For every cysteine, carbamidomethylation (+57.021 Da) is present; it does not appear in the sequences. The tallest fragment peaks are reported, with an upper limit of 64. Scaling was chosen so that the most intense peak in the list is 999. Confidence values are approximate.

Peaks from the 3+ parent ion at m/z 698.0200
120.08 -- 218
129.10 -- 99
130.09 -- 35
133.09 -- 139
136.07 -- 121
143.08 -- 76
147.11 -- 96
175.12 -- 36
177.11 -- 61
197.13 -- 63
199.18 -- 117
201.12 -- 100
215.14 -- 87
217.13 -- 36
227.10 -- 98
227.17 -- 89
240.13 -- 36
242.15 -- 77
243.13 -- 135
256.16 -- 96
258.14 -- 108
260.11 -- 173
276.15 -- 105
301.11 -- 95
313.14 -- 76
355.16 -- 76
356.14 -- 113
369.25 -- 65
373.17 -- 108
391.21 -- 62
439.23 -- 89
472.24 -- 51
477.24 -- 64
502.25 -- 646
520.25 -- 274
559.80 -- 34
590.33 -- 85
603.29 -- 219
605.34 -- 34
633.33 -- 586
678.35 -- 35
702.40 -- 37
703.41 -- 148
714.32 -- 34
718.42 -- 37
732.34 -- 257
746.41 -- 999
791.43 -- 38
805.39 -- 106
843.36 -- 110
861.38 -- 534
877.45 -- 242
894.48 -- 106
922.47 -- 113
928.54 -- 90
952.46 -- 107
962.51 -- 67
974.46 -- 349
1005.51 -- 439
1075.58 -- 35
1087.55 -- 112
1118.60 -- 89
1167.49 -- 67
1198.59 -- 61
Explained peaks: 147.11 [y1 +K], 276.15 [y2 +E], 502.25 [y4 +PE], 603.29 [y5 +T], 732.34 [y6 +E], 861.38 [y7 +E], 974.46 [y8 +L], 1087.55 [y9 +L], 391.21 [b3 +(carb)-PLH], 520.25 [b4 +E], 633.33 [b5 +L], 746.41 [b6 +I], 877.45 [b7 +M], 439.23 [b7++], 1005.51 [b8 +Q], 1118.60 [b9 +L], 559.80 [b9++], 129.10 [y1-H2O], 130.09 [y1-NH3], 258.14 [y2-H2O], 714.32 [y6-H2O], 843.36 [y7-H2O], 718.42 [a6], 199.18 [int. LI-CO], 215.14 [int. EL-CO], 227.10 [int. PE], 227.17 [int. LI], 242.15 [int. QL], 243.13 [int. EL], 260.11 [int. MQ], 356.14 [int. PEE]
Top candidate: (carb)-PLHELIMQLLEETPEEK (firm)
PTMs: carbamylation on the N-terminus; Monoisotopic mass: 2091.0558 Da; From protein: Platelet-activating factor acetylhydrolase IB subunit alpha2 (PAFAH1B2, P68402); Residues: 208-224; Taxon: Homo sapiens

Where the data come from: Organism: Homo sapiens. The sample: run type: fraction series; strain: HEK293; material: cells; dose: 1 mg peptide; fraction: 01. Protein digestion was performed with trypsin. For these spectra the fragmentation method was HCD.